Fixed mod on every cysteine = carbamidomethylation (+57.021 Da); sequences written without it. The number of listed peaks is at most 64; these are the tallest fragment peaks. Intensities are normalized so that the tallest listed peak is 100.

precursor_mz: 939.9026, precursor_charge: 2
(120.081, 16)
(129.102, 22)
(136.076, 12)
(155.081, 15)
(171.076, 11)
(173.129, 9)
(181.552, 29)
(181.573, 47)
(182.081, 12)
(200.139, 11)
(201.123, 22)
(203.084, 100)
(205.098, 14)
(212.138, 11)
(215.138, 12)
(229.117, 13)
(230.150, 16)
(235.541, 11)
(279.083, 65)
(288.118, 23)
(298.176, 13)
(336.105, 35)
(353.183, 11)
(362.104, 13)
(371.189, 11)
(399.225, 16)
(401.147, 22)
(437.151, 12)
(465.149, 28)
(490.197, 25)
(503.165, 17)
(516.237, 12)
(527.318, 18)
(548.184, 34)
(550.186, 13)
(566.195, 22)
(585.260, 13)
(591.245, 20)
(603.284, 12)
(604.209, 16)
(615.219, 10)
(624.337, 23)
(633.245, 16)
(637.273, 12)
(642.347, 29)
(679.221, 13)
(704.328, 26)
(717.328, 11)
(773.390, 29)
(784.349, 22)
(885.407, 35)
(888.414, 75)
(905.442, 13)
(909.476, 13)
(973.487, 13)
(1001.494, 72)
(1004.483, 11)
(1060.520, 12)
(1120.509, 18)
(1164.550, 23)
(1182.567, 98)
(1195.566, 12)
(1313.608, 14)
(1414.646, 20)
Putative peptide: M[+15.9949]MGETMPSITKDMDLY [60%]; else MM[+15.9949]GETMPSITKDMDLY [40%]
The peaks do not settle the modification site.
From protein: Methylmalonate-semialdehyde/malonate-semialdehyde dehydrogenase [acylating], mitochondrial (ALDH6A1, Q02252); Protein positions: 155-170; Taxon: Homo sapiens; Neutral mass: 1877.791 Da
Peak assignments, assuming the first:
* 136.076 = Imm-Y
* 182.081 = y1+
* 279.083 = b2+
* 288.118 = GET internal
* 298.176 = PSI internal
* 336.105 = b3+
* 362.104 = DMD internal
* 399.225 = PSIT internal
* 401.147 = b4-CH4SO+
* 437.151 = a4+
* 465.149 = b4+
* 490.197 = KDMD internal
* 527.318 = PSITK internal
* 548.184 = b5-H2O+
* 566.195 = b5+
* 642.347 = PSITKD internal
* 679.221 = b6-H2O+
* 784.349 = y6+
* 885.407 = y7+
* 1164.550 = y10-H2O+
* 1182.567 = y10+
* 1313.608 = y11+
* 1414.646 = y12+

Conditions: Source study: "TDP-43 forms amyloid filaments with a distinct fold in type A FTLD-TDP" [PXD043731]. Species of origin: Homo sapiens. The proteins had been digested by chymotrypsin. Instrument: Orbitrap Eclipse (fragmentation by HCD).